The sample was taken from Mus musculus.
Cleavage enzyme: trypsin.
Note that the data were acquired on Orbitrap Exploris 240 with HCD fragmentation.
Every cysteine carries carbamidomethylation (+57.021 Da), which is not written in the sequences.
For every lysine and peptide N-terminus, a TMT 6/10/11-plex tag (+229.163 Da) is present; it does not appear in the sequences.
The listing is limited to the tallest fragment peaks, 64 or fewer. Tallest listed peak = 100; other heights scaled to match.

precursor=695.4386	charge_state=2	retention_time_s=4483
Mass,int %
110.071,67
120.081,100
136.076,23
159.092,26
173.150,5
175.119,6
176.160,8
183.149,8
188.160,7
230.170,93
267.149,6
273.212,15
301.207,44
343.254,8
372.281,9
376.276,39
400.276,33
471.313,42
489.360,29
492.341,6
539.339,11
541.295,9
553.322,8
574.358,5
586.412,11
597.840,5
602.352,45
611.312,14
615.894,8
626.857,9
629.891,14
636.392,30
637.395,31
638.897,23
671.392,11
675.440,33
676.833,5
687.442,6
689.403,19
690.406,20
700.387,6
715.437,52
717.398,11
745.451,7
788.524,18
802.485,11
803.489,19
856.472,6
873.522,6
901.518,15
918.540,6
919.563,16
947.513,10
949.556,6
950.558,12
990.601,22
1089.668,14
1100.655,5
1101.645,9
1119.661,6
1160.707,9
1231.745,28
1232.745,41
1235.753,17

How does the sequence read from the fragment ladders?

Precursor m/z = 695.4386, charge = 2+, neutral mass = 1388.863 Da.

The y-ion series, read from the C-terminus, with a start of 19.018 (water plus a proton):
y2 489.360: +470.342 = a gap, perhaps K(+229.16) + L/I
y3 675.440: +186.080 = W
y4 788.524: +113.084 = L/I
y5 919.563: +131.039 = M
y6 990.601: +71.038 = A
y7 1089.668: +99.067 = V
Taking the last y ion from MH+ leaves 300.20 = A with the terminal +229.16

From the N-terminus, the b series, with one proton (1.007) as its origin:
b1 301.207: +300.200 = A with the terminal +229.16
b2 400.276: +99.069 = V
b3 471.313: +71.037 = A
b4 602.352: +131.039 = M
b5 715.437: +113.085 = L/I
b6 901.518: +186.081 = W
The whole peptide (MH+ - H2O) lies 470.34 above the last b ion, matching a gap, perhaps K(+229.16) + L/I

So far the sequence reads AVAMLW[470.342 Da], with masses in place of the unread parts. Each L may be isoleucine.

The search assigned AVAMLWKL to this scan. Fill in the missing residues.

K[TMT6plex]L accounts for the 470.342 gap (calc. 470.342).
The peptide's calculated mass is 1388.862 Da.

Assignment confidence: 0.99
Fragment annotation:
159.092 W immonium
230.170 tag ion
273.212 a1
301.207 b1
372.281 a2
400.276 b2
471.313 b3
489.360 y2
574.358 a4
602.352 b4
629.891 b7²⁺
675.440 y3
687.442 a5
715.437 b5
788.524 y4
873.522 a6
901.518 b6
919.563 y5
990.601 y6
1089.668 y7